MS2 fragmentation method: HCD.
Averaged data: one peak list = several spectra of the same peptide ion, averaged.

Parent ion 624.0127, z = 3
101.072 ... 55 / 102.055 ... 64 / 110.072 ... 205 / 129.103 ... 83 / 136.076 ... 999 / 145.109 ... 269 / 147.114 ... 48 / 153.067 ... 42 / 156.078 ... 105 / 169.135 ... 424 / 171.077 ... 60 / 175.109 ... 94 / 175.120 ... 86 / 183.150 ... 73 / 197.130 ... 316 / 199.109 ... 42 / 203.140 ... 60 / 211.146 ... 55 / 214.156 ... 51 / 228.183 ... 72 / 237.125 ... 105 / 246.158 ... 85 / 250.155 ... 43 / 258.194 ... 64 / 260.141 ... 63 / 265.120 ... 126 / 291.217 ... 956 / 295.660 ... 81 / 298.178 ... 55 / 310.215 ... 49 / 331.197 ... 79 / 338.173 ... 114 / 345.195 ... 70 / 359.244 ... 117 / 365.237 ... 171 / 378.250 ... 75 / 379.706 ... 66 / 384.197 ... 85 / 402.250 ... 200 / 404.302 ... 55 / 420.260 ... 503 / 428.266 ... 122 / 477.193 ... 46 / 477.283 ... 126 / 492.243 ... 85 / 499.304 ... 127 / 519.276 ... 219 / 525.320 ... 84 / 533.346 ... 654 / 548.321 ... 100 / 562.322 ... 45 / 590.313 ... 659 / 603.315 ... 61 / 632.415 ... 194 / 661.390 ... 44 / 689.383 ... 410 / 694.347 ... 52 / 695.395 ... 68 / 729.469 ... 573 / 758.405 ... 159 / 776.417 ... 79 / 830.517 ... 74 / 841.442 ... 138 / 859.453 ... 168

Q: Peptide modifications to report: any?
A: Yes. Modification entry: an iTRAQ 4-plex tag on the N-terminus, carbamidomethylation on C3 and an iTRAQ 4-plex tag on K14.

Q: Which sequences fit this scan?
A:
1. (+144.10)-TIC(+57.02)AVSTYTPVIEK(+144.10)	99%

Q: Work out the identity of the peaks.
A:
  291.22 y1
  420.26 y2
  533.35 y3
  632.42 y4
  729.47 y5
  365.24 y5²⁺
  830.52 y6
  246.16 b1
  359.24 b2
  519.28 b3
  590.31 b4
  689.38 b5
  776.42 b6
  402.25 y2-H2O
  758.41 b6-H2O
  859.45 b7-H2O
  562.32 a4
  661.39 a5
  169.14 int PV-CO
  197.13 int PV
  199.11 int TP
  237.13 int TY-CO
  265.12 int TY
  298.18 int TPV
  310.22 int PVI
  102.06 imm(E)
  136.08 imm(Y)
  145.11 intact tag